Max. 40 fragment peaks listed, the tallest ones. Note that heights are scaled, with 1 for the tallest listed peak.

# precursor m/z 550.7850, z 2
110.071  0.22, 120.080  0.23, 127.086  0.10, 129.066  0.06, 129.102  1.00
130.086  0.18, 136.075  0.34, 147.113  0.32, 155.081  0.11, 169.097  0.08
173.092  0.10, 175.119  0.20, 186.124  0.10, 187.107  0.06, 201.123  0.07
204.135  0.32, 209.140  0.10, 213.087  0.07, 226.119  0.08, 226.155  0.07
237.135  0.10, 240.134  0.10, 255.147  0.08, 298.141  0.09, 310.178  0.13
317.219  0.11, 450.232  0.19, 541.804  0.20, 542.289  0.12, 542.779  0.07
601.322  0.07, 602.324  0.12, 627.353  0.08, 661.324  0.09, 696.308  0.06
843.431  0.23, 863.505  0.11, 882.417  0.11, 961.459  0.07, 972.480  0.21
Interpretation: KETDFYLGK, firm
Modifications: none; Theoretical neutral mass: 1099.5550 Da; Cleavages seen: 6 of 8; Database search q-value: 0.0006; Precursor neutral mass: 1099.555 Da; Residues the ladder does not order: T3-D4, F5-Y6
Assigned peaks:
imm. F: 120.080
y1-H2O: 129.102
y1-NH3: 130.086
imm. Y: 136.075
y1: 147.113
y2-H2O: 186.124
y2-NH3: 187.107
y2: 204.135
b2-H2O: 240.134
y3: 317.219
y5: 627.353
y7: 843.431
y8: 972.480

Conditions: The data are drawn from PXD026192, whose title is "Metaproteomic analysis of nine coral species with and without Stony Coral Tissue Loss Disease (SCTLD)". Sample conditions: organism: Dichocoenia stokesii; material: coral nubbin (tissue with skeleton). The proteins were cleaved with trypsin. The measurements were made on Orbitrap Fusion Lumos.